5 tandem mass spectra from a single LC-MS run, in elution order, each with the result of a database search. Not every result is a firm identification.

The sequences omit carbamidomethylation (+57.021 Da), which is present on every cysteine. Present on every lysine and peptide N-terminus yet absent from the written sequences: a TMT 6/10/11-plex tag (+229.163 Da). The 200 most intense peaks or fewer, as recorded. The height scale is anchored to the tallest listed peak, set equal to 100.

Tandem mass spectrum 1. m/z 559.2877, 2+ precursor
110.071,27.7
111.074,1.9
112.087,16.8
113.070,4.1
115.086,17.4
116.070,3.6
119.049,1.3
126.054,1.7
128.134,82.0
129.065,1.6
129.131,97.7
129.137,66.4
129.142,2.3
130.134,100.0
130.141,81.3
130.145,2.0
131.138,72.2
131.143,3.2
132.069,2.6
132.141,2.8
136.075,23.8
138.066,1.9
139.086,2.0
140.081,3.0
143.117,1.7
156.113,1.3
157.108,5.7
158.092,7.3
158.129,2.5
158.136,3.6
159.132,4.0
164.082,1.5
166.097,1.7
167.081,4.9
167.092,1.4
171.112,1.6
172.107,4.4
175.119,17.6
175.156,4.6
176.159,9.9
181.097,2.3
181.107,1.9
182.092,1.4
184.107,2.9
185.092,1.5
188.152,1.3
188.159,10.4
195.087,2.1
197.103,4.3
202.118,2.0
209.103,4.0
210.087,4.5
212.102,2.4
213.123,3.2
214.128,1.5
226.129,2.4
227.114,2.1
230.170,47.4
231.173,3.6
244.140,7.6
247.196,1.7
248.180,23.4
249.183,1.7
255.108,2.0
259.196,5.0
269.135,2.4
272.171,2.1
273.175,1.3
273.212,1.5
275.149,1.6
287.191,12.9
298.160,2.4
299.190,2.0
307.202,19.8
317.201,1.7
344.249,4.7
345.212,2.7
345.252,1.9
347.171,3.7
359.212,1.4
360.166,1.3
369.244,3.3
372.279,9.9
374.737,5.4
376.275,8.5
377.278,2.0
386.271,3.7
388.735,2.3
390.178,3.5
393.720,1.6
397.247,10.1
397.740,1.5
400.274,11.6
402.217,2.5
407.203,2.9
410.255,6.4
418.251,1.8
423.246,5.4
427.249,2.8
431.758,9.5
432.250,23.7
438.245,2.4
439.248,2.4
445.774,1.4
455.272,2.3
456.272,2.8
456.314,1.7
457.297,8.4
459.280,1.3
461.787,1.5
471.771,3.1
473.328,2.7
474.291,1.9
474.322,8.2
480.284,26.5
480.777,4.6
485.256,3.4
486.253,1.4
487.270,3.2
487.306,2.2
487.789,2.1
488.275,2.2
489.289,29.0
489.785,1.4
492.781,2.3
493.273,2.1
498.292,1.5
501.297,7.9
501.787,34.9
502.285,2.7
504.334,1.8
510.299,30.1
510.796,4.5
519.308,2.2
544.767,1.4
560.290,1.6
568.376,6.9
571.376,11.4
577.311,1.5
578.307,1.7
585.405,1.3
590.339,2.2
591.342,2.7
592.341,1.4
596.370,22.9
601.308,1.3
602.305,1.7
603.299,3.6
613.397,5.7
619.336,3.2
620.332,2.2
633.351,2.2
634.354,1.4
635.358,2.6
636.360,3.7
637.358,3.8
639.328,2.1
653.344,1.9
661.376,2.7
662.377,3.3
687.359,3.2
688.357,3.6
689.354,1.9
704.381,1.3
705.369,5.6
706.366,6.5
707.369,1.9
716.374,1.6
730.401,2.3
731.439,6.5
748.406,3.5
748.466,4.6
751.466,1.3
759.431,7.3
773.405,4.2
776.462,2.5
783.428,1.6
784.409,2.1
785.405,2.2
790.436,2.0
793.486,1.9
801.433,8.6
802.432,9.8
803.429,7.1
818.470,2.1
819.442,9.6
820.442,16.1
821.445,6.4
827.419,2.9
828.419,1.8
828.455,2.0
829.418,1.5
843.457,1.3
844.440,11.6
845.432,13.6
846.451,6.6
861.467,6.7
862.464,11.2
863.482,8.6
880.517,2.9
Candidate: GIGRYS[+79.9663]R, probability 99%
Chemical formula: C42[13C]4H78N14[15N]O15P
Error: -3.2 ppm
From protein: Large ribosomal subunit protein eL6 (RPL6, Q02878)
Neutral mass: 1116.561 Da
Annotated peaks: 175.12 [y1]; 287.19 [b1]; 400.27 [b2]; 457.30 [b3]; 613.40 [b4]; 307.20 [b4^2]; 776.46 [b5]; 388.74 [b5^2]; 157.11 [y1-H2O]; 158.09 [y1-NH3]; 244.14 [y2-H3PO4]; 407.20 [y3-H3PO4]; 596.37 [b4-NH3]; 759.43 [b5-NH3]; 423.25 [b6-H3PO4^2]; 259.20 [a1]; 372.28 [a2]; 585.41 [a4]; 748.47 [a5]; 510.30 [p-H3PO4^2]; 112.09 [immonium R-NH3]; 136.08 [immonium Y]; 230.17 [tag ion]; 128.13 [tag reporter]; 129.13 [tag reporter]; 129.14 [tag reporter]; 129.14 [tag reporter]; 130.13 [tag reporter]; 130.14 [tag reporter]; 130.15 [tag reporter]; 131.14 [tag reporter]; 131.14 [tag reporter]; 132.14 [tag reporter+i]; 231.17 [tag ion+i]; 510.80 [p-H3PO4^2+i]

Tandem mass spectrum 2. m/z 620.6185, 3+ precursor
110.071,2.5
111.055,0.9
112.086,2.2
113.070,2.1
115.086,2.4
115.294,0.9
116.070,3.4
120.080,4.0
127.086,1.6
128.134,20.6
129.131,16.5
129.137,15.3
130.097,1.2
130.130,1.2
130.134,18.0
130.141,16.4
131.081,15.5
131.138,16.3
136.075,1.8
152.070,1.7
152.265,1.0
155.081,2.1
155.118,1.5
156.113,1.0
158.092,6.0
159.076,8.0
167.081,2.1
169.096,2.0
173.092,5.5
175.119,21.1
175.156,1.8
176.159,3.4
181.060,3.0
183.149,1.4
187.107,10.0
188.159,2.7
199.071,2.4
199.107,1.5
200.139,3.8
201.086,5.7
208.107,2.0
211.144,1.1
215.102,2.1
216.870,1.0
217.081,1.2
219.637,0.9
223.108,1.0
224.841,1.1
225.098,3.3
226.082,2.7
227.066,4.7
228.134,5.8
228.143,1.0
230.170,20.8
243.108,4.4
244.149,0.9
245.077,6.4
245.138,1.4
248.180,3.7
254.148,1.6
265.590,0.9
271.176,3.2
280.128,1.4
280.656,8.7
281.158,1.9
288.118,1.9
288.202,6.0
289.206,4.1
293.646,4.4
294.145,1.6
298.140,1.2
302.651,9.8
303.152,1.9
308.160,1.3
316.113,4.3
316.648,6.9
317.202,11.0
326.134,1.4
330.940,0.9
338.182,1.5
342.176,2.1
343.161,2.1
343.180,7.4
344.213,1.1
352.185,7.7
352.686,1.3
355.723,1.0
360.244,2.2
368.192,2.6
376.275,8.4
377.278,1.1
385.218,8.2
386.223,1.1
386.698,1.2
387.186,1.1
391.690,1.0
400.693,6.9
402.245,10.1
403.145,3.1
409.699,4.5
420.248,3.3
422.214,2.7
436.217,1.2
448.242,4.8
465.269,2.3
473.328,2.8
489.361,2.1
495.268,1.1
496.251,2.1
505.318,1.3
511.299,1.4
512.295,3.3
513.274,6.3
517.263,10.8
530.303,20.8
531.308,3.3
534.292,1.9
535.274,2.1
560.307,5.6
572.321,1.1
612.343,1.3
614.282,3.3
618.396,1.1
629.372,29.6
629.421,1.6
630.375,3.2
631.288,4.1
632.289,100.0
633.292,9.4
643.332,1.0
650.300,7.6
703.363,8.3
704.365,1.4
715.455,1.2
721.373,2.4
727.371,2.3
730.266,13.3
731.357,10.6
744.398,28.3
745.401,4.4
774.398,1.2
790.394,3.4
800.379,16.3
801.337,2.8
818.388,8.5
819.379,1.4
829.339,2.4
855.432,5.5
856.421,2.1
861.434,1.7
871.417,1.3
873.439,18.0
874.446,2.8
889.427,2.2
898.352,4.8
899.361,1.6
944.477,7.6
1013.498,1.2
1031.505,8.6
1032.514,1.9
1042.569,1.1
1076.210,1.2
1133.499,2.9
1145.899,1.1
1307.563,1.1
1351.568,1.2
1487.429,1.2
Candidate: SMS[+79.9663]DVSAEDVQNLR, probability 99%
Chemical formula: C69[13C]4H124N20[15N]O31PS
Error: +0.1 ppm
From protein: LIM domain only protein 7 (LMO7, Q8WWI1)
Neutral mass: 1858.834 Da
Annotated peaks: 175.12 [y1]; 288.20 [y2]; 402.25 [y3]; 530.30 [y4]; 629.37 [y5]; 744.40 [y6]; 873.44 [y7]; 944.48 [y8]; 1031.51 [y9]; 317.20 [b1]; 448.24 [b2]; 730.27 [b4]; 829.34 [b5]; 158.09 [y1-NH3]; 271.18 [y2-NH3]; 385.22 [y3-NH3]; 512.30 [y4-H2O]; 513.27 [y4-NH3]; 612.34 [y5-NH3]; 727.37 [y6-NH3]; 855.43 [y7-H2O]; 856.42 [y7-NH3]; 1013.50 [y9-H2O]; 517.26 [b3-H3PO4]; 632.29 [b4-H3PO4]; 731.36 [b5-H3PO4]; 818.39 [b6-H3PO4]; 898.35 [b6-H2O]; 889.43 [b7-H3PO4]; 1133.50 [b9-H3PO4]; 420.25 [a2]; 801.34 [a5]; 131.08 [int(SA-CO)]; 159.08 [int(SA)]; 169.10 [int(VS-H2O)]; 173.09 [int(AE-CO)]; 187.11 [int(VS)]; 200.14 [int(VQ-CO)]; 201.09 [int(AE)]; 215.10 [int(DV)]; 217.08 [int(ED-CO)]; 227.07 [int(ED-H2O)]; 228.13 [int(VQ)]; 243.11 [int(QN)]; 245.08 [int(ED)]; 288.12 [int(SAE)]; 316.11 [int(AED)]; 342.18 [int(VQN)]; 343.16 [int(DVQ)]; 387.19 [int(VSAE)]; 403.15 [int(SAED)]; 112.09 [immonium R-NH3]; 230.17 [tag ion]; 128.13 [tag reporter]; 129.13 [tag reporter]; 129.14 [tag reporter]; 130.13 [tag reporter]; 130.13 [tag reporter]; 130.14 [tag reporter]; 131.14 [tag reporter]; 386.22 [y3-NH3+i]; 531.31 [y4+i]; 630.38 [y5+i]; 633.29 [b4-H3PO4+i]; 745.40 [y6+i]; 874.45 [y7+i]; 899.36 [b6-H2O+i]; 1032.51 [y9+i]

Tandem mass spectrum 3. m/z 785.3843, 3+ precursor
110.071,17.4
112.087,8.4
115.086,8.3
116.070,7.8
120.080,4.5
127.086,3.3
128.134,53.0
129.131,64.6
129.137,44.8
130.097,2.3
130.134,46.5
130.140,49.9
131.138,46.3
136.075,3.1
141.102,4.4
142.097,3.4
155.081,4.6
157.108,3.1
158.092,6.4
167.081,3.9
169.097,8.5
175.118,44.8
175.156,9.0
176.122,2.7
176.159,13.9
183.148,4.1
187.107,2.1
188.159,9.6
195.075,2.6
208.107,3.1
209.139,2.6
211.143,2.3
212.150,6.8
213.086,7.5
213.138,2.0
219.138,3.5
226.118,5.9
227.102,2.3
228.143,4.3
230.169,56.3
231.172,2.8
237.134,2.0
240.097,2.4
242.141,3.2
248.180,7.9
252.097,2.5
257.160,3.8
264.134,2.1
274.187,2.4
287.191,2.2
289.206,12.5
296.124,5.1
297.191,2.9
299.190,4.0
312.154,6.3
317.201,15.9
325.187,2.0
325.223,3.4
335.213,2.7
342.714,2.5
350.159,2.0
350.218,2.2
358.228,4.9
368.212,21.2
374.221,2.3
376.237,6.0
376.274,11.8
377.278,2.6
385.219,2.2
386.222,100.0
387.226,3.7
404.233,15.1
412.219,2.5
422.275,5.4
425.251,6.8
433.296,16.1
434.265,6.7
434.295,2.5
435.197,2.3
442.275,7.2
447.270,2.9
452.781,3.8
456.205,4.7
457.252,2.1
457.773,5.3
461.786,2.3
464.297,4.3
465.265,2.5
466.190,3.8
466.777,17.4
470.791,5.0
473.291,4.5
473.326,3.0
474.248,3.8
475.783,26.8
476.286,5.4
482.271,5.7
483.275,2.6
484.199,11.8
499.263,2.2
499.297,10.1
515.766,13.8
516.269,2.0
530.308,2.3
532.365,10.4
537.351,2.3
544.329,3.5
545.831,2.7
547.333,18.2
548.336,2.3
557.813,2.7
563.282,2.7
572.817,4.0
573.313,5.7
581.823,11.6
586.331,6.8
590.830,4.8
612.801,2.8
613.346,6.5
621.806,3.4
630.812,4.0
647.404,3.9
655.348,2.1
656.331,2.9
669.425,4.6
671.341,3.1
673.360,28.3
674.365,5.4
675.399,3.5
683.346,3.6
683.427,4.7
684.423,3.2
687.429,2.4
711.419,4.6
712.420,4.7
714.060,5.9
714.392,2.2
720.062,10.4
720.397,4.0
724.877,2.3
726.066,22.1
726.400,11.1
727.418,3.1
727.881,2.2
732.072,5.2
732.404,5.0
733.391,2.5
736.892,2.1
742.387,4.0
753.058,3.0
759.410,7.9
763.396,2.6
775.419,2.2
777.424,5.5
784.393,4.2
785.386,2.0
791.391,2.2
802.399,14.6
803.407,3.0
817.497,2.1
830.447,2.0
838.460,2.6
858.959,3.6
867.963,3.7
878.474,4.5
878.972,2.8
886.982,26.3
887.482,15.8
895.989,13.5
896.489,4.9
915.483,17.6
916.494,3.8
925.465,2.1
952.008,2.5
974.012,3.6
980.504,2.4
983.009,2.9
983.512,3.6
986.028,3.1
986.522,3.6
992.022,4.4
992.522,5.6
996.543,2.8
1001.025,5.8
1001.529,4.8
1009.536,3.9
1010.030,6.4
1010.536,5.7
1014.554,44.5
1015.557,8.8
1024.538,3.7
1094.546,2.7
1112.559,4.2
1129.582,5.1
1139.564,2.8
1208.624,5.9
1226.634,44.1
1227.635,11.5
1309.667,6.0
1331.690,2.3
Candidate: SS[+79.9663]PPLRT[+79.9663]PDVLESSGPAVR, probability 98%
Chemical formula: C92[13C]4H163N26[15N]O37P2
Error: +1.2 ppm
From protein: Ribosomal protein S6 kinase alpha-4 (RPS6KA4, O75676)
Neutral mass: 2353.131 Da
Annotated peaks: 175.12 [y1]; 274.19 [y2]; 442.28 [y4]; 499.30 [y5]; 586.33 [y6]; 673.36 [y7]; 802.40 [y8]; 915.48 [y9]; 1014.55 [y10]; 1129.58 [y11]; 1226.63 [y12]; 317.20 [b1]; 484.20 [b2]; 791.39 [b5]; 474.25 [b6^2]; 157.11 [y1-H2O]; 158.09 [y1-NH3]; 257.16 [y2-NH3]; 425.25 [y4-NH3]; 482.27 [y5-NH3]; 655.35 [y7-H2O]; 656.33 [y7-NH3]; 996.54 [y10-H2O]; 499.26 [y10-NH3^2]; 1112.56 [y11-NH3]; 1208.62 [y12-H2O]; 1309.67 [y13-H3PO4]; 733.39 [y14-H3PO4^2]; 838.46 [y16-H3PO4^2]; 886.98 [y17-H3PO4^2]; 386.22 [b2-H3PO4]; 466.19 [b2-H2O]; 515.77 [b7-H3PO4^2]; 621.81 [b9-H3PO4^2]; 671.34 [b10-H3PO4^2]; 727.88 [b11-H3PO4^2]; 289.21 [a1]; 456.21 [a2]; 763.40 [a5]; 785.39 [p^3]; 127.09 [int(GP-CO)]; 141.10 [int(PA-CO)]; 155.08 [int(GP)]; 169.10 [int(PA)]; 183.15 [int(PL-CO)]; 211.14 [int(PL)]; 213.09 [int(PD)]; 226.12 [int(GPA)]; 312.15 [int(PDV)]; 325.19 [int(GPAV)]; 464.30 [int(PPLR)]; 112.09 [immonium R-NH3]; 230.17 [tag ion]; 128.13 [tag reporter]; 129.13 [tag reporter]; 129.14 [tag reporter]; 130.13 [tag reporter]; 130.14 [tag reporter]; 131.14 [tag reporter]; 176.12 [y1+i]; 231.17 [tag ion+i]; 387.23 [b2-H3PO4+i]; 483.28 [y5-NH3+i]; 516.27 [b7-H3PO4^2+i]; 674.37 [y7+i]; 803.41 [y8+i]; 887.48 [y17-H3PO4^2+i]; 916.49 [y9+i]; 1015.56 [y10+i]; 1227.64 [y12+i]

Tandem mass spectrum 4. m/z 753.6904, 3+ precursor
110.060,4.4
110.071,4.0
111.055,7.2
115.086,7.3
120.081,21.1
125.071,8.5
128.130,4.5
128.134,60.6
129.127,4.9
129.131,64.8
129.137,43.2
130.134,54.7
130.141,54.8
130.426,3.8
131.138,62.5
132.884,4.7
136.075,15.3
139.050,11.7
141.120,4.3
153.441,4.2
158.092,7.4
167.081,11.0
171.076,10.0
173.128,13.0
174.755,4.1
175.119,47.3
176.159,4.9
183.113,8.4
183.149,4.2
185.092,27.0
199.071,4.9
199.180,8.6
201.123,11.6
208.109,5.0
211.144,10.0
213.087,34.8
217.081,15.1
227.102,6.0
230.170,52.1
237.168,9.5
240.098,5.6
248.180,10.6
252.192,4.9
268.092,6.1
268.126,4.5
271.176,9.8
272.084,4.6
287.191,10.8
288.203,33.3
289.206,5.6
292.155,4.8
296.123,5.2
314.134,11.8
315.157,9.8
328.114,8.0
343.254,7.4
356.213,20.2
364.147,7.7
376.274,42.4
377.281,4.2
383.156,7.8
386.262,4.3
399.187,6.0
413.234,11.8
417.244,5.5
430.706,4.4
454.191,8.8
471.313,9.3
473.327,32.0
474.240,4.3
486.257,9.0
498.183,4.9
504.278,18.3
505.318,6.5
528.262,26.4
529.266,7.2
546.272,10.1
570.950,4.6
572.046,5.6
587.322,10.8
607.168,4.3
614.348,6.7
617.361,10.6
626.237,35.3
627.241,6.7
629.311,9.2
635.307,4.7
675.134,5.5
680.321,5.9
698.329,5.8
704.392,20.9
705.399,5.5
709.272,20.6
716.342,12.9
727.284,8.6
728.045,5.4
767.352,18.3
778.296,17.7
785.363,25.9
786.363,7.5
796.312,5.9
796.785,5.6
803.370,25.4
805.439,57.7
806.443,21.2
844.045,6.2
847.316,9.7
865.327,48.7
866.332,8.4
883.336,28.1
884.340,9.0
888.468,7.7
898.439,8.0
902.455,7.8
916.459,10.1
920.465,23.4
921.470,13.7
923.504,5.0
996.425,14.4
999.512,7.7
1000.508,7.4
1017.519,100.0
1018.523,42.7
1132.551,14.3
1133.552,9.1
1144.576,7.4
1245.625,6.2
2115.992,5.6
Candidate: GS[+79.9663]GDTSSLIDPDTSLSELR, probability 99%
Chemical formula: C87[13C]4H153N23[15N]O40P
Error: -1.1 ppm
From protein: Leucine-rich repeat flightless-interacting protein 2 (LRRFIP2, Q9Y608)
Neutral mass: 2258.049 Da
Annotated peaks: 175.12 [y1]; 288.20 [y2]; 417.24 [y3]; 504.28 [y4]; 617.36 [y5]; 704.39 [y6]; 805.44 [y7]; 920.47 [y8]; 1017.52 [y9]; 1132.55 [y10]; 1245.63 [y11]; 287.19 [b1]; 454.19 [b2]; 626.24 [b4]; 727.28 [b5]; 158.09 [y1-NH3]; 271.18 [y2-NH3]; 902.46 [y8-H2O]; 999.51 [y9-H2O]; 356.21 [b2-H3PO4]; 413.23 [b3-H3PO4]; 528.26 [b4-H3PO4]; 629.31 [b5-H3PO4]; 709.27 [b5-H2O]; 716.34 [b6-H3PO4]; 796.31 [b6-H2O]; 803.37 [b7-H3PO4]; 883.34 [b7-H2O]; 916.46 [b8-H3PO4]; 996.43 [b8-H2O]; 1144.58 [b10-H3PO4]; 173.13 [int(SL-CO)]; 183.11 [int(SL-H2O)]; 185.09 [int(DP-CO)]; 199.07 [int(DT-H2O)]; 201.12 [int(SL)]; 213.09 [int(DP)]; 217.08 [int(DT)]; 296.12 [int(PDT-H2O)]; 314.13 [int(PDT)]; 328.11 [int(DPD)]; 230.17 [tag ion]; 128.13 [tag reporter]; 128.13 [tag reporter]; 129.13 [tag reporter]; 129.13 [tag reporter]; 129.14 [tag reporter]; 130.13 [tag reporter]; 130.14 [tag reporter]; 131.14 [tag reporter]; 289.21 [y2+i]; 529.27 [b4-H3PO4+i]; 627.24 [b4+i]; 705.40 [y6+i]; 806.44 [y7+i]; 884.34 [b7-H2O+i]; 921.47 [y8+i]; 1000.51 [y9-H2O+i]; 1018.52 [y9+i]; 1133.55 [y10+i]

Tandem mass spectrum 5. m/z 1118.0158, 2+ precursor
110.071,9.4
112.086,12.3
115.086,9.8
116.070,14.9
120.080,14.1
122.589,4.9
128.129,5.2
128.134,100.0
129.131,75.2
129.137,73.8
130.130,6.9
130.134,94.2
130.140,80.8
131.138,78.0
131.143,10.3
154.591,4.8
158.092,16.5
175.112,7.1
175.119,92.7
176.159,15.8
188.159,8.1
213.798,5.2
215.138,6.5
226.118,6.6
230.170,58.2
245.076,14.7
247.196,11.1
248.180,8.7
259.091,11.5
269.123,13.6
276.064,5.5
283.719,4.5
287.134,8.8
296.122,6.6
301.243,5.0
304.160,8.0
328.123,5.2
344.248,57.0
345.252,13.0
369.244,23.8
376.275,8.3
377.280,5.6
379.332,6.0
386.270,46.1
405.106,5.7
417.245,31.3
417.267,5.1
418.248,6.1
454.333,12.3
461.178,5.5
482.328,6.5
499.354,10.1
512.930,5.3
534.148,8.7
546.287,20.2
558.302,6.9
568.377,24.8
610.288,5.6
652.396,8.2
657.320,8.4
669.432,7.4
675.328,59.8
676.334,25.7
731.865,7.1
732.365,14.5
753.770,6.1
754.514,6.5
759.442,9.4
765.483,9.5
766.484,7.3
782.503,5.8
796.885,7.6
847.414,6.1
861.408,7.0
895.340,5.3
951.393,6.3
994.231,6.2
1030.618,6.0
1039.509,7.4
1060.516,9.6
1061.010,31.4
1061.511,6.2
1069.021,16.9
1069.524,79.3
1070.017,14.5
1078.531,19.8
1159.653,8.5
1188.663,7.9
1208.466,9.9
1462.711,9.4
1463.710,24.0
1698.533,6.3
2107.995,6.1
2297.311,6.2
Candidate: RLS[+79.9663]TIFEECDEELER, probability 75% or RLST[+79.9663]IFEECDEELER, probability 25%
From protein: Sickle tail protein homolog (KIAA1217, Q5T5P2)
Neutral mass: 2234.017 Da
Annotated peaks for the leading candidate: 175.12 [y1]; 304.16 [y2]; 417.25 [y3]; 546.29 [y4]; 675.33 [y5]; 1208.47 [y9]; 386.27 [b1]; 499.35 [b2]; 158.09 [y1-NH3]; 287.13 [y2-NH3]; 657.32 [y5-H2O]; 482.33 [b2-NH3]; 568.38 [b3-H3PO4]; 782.50 [b5-H3PO4]; 1462.71 [b10-H3PO4]; 731.87 [b10-H3PO4^2]; 1069.02 [p-H3PO4^2]; 405.11 [int(ECD)]; 534.15 [int(EECD)]; 112.09 [immonium R-NH3]; 120.08 [immonium F]; 230.17 [tag ion]; 128.13 [tag reporter]; 128.13 [tag reporter]; 129.13 [tag reporter]; 129.14 [tag reporter]; 130.13 [tag reporter]; 130.13 [tag reporter]; 130.14 [tag reporter]; 131.14 [tag reporter]; 131.14 [tag reporter]; 418.25 [y3+i]; 676.33 [y5+i]

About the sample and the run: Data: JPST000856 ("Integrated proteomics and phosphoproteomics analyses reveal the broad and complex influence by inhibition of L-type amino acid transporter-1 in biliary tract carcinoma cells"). The origin of the sample is Homo sapiens. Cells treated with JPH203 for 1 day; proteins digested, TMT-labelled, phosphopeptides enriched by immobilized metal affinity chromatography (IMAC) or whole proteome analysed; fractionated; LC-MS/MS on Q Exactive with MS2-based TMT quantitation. Experimental condition: strain: KKU-213; material: biliary tract cancer cells; extract: IMAC phosphopeptide enrichment. Protease used: trypsin. The measurements were made on Q Exactive.